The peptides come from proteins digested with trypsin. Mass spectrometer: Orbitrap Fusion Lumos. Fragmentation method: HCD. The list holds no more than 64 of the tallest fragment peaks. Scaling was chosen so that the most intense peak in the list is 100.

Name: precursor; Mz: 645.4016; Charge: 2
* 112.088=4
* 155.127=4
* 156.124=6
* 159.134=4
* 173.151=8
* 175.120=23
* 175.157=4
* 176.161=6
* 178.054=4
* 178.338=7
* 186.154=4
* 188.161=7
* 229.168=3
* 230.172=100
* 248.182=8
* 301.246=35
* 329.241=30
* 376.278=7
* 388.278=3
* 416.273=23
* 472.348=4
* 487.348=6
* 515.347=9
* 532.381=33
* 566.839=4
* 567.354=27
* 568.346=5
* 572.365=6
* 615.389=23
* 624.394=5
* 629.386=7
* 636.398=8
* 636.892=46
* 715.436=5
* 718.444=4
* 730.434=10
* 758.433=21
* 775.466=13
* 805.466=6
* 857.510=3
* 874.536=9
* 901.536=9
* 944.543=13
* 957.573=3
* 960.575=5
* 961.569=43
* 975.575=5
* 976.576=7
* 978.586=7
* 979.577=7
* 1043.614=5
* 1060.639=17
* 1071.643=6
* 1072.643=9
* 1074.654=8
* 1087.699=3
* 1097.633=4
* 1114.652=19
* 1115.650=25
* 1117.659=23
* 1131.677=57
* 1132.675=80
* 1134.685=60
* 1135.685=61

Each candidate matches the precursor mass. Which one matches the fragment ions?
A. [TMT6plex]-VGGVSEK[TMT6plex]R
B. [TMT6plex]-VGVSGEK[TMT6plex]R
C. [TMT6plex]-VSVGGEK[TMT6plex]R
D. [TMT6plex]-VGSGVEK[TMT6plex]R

C; [TMT6plex]-VSVGGEK[TMT6plex]R. Looking at matched b and y ions, we get 6 for A, 9 for B, 12 for C and 6 for D.

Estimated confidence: 99%
Peaks accounted for:
imm(R-NH3): 112.088
y1: 175.120
cleaved tag: 230.172
a1: 301.246
b1: 329.241
a2: 388.278
b2: 416.273
a3: 487.348
b3: 515.347
y2: 532.381
b4: 572.365
b5: 629.386
p-H2O^2+: 636.398
p-NH3^2+: 636.892
y4: 718.444
a6: 730.434
b6: 758.433
y5: 775.466
y6-NH3: 857.510
y6: 874.536
y7-NH3: 944.543
y7: 961.569